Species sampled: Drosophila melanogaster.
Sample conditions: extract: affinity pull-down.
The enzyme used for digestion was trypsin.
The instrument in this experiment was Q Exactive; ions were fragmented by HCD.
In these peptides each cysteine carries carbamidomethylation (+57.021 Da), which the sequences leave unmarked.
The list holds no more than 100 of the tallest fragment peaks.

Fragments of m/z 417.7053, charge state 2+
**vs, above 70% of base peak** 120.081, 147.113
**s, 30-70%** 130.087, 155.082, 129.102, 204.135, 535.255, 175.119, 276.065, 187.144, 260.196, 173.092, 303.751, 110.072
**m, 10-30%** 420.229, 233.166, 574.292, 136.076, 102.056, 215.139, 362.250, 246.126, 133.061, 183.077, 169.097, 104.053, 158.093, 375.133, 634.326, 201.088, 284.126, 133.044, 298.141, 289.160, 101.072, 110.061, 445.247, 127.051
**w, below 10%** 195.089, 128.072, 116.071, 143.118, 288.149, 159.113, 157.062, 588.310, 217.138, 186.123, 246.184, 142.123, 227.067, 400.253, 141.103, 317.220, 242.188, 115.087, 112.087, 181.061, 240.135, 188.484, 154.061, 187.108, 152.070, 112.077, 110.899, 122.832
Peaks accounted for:
- a1, 102.056
- y1-18, 129.102
- y1-17, 130.087
- Imm-C(cam), 133.044
- y1, 147.113
- a2, 173.092
- b2-18, 183.077
- b2, 201.088
- y2-18, 242.188
- y2, 260.196
- internal VDC, 375.133
- y3, 420.229
- y4, 535.255
- y5, 634.326
Possible peptides:
#1 EAVDCLK, very strong
Explained intensity: 34%
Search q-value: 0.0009
Neutral mass: 833.396 Da
Order taken from the database: E1-A2